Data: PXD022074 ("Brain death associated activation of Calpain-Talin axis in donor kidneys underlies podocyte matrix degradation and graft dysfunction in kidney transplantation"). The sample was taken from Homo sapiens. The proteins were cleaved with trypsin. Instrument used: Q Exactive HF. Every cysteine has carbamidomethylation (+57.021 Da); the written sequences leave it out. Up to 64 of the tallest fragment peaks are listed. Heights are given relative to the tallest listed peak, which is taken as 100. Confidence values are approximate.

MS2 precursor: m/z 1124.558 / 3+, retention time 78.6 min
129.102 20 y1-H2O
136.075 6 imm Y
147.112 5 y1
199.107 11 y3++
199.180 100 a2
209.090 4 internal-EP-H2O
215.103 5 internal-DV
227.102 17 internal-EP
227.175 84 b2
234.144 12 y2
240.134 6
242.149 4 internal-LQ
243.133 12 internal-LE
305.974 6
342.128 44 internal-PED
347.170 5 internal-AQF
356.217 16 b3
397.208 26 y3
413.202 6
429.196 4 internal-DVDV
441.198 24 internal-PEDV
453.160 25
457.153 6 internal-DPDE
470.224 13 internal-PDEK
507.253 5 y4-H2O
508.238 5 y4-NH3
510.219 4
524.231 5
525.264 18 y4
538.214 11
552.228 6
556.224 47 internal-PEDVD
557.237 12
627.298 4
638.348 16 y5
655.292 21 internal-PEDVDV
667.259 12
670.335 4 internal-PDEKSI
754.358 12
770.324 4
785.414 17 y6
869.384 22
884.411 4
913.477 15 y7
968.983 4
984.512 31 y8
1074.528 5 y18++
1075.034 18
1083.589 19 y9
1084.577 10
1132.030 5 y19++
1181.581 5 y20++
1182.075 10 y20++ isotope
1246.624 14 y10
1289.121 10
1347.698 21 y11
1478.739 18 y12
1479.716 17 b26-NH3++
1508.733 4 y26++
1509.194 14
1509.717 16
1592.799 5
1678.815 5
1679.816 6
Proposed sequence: LLEPEDVDVVDPDEKSIMTYVAQFLQYSK, high
Modifications: none
Calculated mass: 3370.6530 Da
Share of listed intensity explained: 76%
Protein match: Nesprin-2 (SYNE2, Q8WXH0)
Location: 258-286
Protein's organism: Homo sapiens
Order not fixed by the main ion series: P4-V9, P12-I17